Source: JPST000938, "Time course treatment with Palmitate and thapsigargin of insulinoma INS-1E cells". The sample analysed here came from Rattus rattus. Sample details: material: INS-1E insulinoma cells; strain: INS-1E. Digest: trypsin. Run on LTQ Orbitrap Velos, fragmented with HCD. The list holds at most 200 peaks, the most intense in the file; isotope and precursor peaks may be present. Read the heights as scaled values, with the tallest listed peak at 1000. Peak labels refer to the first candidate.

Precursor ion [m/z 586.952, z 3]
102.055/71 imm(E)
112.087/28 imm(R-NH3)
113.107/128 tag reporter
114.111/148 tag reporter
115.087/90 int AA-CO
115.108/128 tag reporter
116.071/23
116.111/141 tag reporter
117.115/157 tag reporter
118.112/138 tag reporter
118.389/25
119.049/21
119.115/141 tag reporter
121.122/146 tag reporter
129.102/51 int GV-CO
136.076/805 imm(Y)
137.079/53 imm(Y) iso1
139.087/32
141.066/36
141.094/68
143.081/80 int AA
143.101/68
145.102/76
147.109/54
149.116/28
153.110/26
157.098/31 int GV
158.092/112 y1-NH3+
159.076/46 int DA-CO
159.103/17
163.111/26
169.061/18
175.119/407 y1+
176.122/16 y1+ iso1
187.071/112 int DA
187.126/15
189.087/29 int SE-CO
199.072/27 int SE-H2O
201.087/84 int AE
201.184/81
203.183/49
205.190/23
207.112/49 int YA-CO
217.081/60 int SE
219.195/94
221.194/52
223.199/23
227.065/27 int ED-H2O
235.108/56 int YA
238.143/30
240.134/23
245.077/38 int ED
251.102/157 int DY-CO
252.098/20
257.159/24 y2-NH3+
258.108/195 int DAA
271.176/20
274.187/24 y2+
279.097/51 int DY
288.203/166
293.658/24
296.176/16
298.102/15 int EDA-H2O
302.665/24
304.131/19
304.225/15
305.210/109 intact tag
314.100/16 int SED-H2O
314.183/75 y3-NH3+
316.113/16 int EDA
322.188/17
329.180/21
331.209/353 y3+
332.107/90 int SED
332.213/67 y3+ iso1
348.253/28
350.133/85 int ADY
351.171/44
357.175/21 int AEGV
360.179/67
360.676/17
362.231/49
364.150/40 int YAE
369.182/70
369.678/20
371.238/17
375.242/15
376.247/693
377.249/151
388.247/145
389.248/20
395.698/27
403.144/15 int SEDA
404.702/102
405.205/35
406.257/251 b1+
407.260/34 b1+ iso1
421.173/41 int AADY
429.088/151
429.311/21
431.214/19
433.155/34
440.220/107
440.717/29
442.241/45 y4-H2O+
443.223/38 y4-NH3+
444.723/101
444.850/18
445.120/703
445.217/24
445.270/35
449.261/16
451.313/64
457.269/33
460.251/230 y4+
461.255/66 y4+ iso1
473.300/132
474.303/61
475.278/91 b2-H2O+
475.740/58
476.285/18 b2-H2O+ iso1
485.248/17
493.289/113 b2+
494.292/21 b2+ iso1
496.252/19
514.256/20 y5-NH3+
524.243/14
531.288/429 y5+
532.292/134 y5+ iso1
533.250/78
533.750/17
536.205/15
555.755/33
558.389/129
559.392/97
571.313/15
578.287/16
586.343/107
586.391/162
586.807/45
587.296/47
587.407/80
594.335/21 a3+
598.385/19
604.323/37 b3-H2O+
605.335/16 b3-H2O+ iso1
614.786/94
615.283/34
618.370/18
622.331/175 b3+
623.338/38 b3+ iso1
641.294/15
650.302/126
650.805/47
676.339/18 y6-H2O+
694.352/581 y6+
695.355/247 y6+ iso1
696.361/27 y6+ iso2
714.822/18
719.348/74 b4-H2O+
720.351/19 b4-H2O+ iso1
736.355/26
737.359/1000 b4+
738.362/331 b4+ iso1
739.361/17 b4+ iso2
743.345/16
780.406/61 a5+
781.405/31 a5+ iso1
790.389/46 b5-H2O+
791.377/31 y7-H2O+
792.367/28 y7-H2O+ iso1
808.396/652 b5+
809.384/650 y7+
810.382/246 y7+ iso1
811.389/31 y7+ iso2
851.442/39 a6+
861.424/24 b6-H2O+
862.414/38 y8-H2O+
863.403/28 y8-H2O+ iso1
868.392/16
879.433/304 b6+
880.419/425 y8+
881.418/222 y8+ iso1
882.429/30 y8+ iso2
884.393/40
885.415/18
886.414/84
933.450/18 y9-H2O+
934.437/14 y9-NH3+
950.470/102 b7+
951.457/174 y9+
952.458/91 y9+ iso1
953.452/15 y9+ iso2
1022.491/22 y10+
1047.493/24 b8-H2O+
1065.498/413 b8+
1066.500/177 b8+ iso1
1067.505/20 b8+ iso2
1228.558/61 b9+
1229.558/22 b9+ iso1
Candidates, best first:
1. [+304.2054]-TSEDAAADYAEGVR | 99%
Matched intensity: 69%
Cleavages seen: 13 of 13
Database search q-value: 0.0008
Measured neutral mass: 1757.834 Da
Order not shown by the fragments: none